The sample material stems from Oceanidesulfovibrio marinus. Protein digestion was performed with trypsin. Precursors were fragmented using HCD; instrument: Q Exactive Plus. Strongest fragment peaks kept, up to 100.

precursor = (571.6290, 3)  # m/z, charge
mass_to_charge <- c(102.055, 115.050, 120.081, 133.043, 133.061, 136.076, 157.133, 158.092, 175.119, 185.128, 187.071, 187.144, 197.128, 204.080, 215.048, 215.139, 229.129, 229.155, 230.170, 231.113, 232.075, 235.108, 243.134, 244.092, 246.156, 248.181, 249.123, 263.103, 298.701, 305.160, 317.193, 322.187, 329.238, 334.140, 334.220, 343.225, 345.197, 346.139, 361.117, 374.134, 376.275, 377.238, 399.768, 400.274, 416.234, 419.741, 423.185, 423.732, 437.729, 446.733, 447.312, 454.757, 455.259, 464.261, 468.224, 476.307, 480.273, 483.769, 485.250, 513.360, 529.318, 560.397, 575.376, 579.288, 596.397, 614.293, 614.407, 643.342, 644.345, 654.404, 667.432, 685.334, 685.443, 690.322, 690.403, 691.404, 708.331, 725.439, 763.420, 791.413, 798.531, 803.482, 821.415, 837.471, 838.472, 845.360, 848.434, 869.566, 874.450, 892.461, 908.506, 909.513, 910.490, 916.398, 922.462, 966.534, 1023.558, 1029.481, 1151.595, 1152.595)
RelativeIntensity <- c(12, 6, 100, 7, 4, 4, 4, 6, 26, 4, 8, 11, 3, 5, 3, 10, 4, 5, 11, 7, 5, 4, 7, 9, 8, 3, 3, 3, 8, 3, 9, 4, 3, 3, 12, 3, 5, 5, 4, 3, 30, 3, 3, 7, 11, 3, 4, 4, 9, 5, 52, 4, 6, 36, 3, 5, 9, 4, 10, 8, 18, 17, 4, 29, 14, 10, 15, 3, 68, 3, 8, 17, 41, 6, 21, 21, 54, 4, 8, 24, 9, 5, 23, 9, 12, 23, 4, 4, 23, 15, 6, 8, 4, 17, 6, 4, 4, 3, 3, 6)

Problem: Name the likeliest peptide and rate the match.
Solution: (+229.16)-DALDFTIEDFAAR, confident

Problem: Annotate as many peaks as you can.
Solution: 175.119 is y1, 246.156 is y2, 317.193 is y3, 464.261 is y4, 579.288 is y5, 708.331 is y6, 821.415 is y7, 922.462 is y8, 345.197 is b1, 416.234 is b2, 529.318 is b3, 644.345 is b4, 791.413 is b5, 892.461 is b6, 158.092 is y1-NH3, 229.129 is y2-NH3, 690.322 is y6-H2O, 874.450 is b6-H2O, 763.420 is a5, 157.133 is int. AL-CO, 185.128 is int. AL, 187.144 is int. TI-CO, 197.128 is int. TI-H2O, 215.139 is int. TI, 231.113 is int. FT-H2O, 235.108 is int. DF-CO, 243.134 is int. IE, 249.123 is int. FT, 263.103 is int. DF, 334.140 is int. DFA, 102.055 is immonium E, 120.081 is immonium F, 230.170 is cleaved tag
Apparently also in the isolation window: (+229.16)-VALTALAC(+57.02)AEYFR, 3+, precursor 571.98. Ions: 322.187 is y2, 400.274 is b2, 485.250 is y3, 513.360 is b3, 614.293 is y4, 614.407 is b4, 685.334 is y5, 685.443 is b5, 798.531 is b6, 845.360 is y6, 869.566 is b7, 916.398 is y7, 1029.481 is y8